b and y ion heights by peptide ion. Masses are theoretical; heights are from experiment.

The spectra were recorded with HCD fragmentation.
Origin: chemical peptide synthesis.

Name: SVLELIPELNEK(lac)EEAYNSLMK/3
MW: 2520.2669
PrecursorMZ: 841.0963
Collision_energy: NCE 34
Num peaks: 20
147.113 38 y1+
187.108 63 b2+
278.153 44 y2+
300.192 52 b3+
391.237 15 y3+
429.234 100 b4+
478.269 18 y4+
542.318 60 b5+
592.312 40 y5+
655.403 13 b6+
755.376 61 y6+
826.413 75 y7+
933.943 54 y15++
955.455 62 y8+
990.485 11 y16++
1084.498 86 y9+
1284.614 61 y10+
1413.657 25 y11+
1527.700 19 y12+
1640.784 17 y13+

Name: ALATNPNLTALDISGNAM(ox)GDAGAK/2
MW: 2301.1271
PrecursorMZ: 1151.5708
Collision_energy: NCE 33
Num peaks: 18
147.113 19 y1+
185.128 100 b2+
256.166 40 b3+
275.171 23 y3+
346.208 31 y4+
357.213 26 b4+
471.256 20 b5+
518.257 41 y6+
665.292 19 y7+
907.394 29 y10+
994.426 69 y11+
1107.510 51 y12+
1222.537 70 y13+
1335.621 40 y14+
1406.658 54 y15+
1507.706 57 y16+
1620.790 22 y17+
1831.885 24 y19+

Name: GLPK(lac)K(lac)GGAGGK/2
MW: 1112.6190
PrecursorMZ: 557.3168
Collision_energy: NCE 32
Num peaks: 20
147.113 6 y1+
171.113 8 b2+
195.111 1 y5++
204.134 3 y2+
261.156 2 y3+
268.166 1 b3+
323.680 1 y7++
332.193 1 y4+
389.214 2 y5+
423.738 1 y8++
446.236 8 y6+
468.282 1 b4+
472.264 100 y9++
484.264 1 b10++
528.806 1 y10++
646.352 12 y7+
668.398 1 b5+
846.468 4 y8+
910.499 1 b9+
943.521 21 y9+

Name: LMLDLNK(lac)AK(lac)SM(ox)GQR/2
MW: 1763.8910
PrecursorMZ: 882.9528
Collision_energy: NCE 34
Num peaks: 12
175.119 100 y1+
245.132 43 b2+
360.199 16 y3+
473.243 25 b4+
507.234 8 y4+
594.266 43 y5+
700.370 11 b6+
794.383 26 y6+
865.420 55 y7+
1065.536 22 y8+
1179.579 34 y9+
1407.690 15 y11+

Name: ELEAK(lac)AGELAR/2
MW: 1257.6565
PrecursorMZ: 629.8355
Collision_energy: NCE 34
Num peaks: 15
175.119 47 y1+
243.134 16 b2+
246.156 12 y2+
273.156 1 y5++
359.240 10 y3+
372.177 6 b3+
386.198 2 b7++
408.732 3 y7++
444.251 2 y8++
488.283 7 y4+
545.304 48 y5+
616.341 100 y6+
816.457 38 y7+
887.495 48 y8+
1016.537 42 y9+

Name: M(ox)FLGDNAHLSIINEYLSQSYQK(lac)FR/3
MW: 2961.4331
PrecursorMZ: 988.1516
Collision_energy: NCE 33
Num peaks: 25
175.119 25 y1+
295.111 24 b2+
322.187 18 y2+
408.195 31 b3+
522.303 23 y3+
551.753 4 b10++
650.362 22 y4+
664.837 4 b12++
721.858 4 b13++
786.380 12 b14++
813.425 30 y5+
900.457 58 y6+
902.383 7 b8+
1015.467 9 b9+
1028.516 41 y7+
1075.515 5 b19++
1102.499 10 b10+
1115.548 100 y8+
1215.583 14 b11+
1228.632 48 y9+
1328.667 16 b12+
1391.695 20 y10+
1394.668 5 b23++
1571.752 6 b14+
1634.781 9 y12+

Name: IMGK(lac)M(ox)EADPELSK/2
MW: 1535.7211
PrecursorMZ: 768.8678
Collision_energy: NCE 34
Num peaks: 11
147.113 16 y1+
234.145 26 y2+
245.132 16 b2+
302.153 5 b3+
347.229 21 y3+
573.324 100 y5+
688.351 19 y6+
759.388 16 y7+
888.431 25 y8+
1035.466 30 y9+
1292.604 21 y11+

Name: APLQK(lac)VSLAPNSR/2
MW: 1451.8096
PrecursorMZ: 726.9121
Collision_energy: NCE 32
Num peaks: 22
169.097 25 b2+
175.119 100 y1+
262.151 13 y2+
282.181 9 b3+
329.188 7 y6++
376.194 2 y3+
410.240 21 b4+
473.247 42 y4+
522.296 5 y9++
539.319 22 b10++
544.284 43 y5+
610.356 11 b5+
657.368 15 y6+
691.394 19 y12++
709.424 52 b6+
744.400 69 y7+
843.468 47 y8+
909.540 3 b8+
1043.584 21 y9+
1171.643 24 y10+
1284.727 19 y11+
1381.780 1 y12+